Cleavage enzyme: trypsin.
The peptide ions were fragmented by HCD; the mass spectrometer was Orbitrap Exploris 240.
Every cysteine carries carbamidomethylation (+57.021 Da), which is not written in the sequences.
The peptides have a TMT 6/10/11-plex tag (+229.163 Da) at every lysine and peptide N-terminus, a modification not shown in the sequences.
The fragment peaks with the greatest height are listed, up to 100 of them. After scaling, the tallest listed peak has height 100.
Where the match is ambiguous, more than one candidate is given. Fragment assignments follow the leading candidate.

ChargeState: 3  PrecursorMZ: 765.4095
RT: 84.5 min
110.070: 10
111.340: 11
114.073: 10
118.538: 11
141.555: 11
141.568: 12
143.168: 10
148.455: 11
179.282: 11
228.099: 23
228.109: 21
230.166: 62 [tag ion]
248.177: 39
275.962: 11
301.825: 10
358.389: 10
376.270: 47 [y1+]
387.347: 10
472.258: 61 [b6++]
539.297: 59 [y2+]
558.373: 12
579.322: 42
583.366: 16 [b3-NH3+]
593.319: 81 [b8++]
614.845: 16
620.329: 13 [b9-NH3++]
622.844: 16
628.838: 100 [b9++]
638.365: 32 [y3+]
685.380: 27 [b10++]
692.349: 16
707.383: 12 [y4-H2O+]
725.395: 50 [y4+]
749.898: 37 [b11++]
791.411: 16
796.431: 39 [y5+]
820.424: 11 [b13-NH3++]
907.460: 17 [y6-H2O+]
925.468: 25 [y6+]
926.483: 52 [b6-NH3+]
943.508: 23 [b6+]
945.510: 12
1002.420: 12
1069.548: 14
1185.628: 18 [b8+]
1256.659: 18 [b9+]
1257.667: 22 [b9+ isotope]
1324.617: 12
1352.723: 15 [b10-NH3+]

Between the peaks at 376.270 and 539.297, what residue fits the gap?
The distance between the peaks is 163.027, which fits the residue mass of methionine (M) with dioxidation, 163.030.

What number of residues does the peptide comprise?
Length: 16 residues.

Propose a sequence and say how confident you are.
{"TIRPMDIEAIEASVM[+31.9898]K": "90%"}

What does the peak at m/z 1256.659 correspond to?
The ion b9+ accounts for m/z 1256.659: the first 9 residues (TIRPMDIEA), charge 1+.

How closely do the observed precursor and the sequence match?
With a calculated m/z of 765.4215, the error comes to -15.7 ppm.

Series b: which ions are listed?
b6, b8, b9, b10 and b11.

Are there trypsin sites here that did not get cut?
None were missed.